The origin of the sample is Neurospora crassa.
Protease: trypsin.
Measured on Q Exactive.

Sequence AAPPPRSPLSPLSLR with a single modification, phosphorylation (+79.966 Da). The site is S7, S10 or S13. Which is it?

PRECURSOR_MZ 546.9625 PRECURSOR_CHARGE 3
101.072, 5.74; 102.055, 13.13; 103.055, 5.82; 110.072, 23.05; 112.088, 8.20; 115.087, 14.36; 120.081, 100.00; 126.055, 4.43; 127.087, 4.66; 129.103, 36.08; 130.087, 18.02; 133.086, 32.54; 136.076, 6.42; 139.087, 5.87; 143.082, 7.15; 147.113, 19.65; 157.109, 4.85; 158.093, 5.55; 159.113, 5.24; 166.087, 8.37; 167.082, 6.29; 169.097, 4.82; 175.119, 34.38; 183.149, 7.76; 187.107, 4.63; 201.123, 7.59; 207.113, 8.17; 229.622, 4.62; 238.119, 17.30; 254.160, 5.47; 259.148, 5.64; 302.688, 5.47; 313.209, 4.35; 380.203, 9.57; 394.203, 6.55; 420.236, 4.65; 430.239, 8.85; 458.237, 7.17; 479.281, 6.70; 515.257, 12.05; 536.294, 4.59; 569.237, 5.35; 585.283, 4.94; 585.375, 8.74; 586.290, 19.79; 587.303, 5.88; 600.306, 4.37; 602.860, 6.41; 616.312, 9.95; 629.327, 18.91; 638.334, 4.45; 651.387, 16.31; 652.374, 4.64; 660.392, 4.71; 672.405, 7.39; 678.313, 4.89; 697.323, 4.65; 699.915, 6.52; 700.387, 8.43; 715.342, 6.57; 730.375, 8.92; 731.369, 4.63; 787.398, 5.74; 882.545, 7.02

The modified site is S7, giving AAPPPRS[+79.9663]PLSPLSLR. Ion(s) y6 at 672.405 and y8 at 882.545: match for S7, no match for S10. ion(s): y5 at 585.375, y6 at 672.405 and y8 at 882.545 | fits: S7 | does not fit: S13.

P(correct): 0.95
Peak annotations: y1 +R = 175.12, y5 = 585.38, y6 +S = 672.41, y8 +PL = 882.55, y12²⁺ = 700.39, b2 +AA = 143.08, y1-H2O = 157.11, y1-NH3 = 158.09, y11-H3PO4²⁺ = 602.86, y12-H3PO4²⁺ = 651.39, y13-H3PO4²⁺ = 699.92, a2 = 115.09, imm R-NH3 = 112.09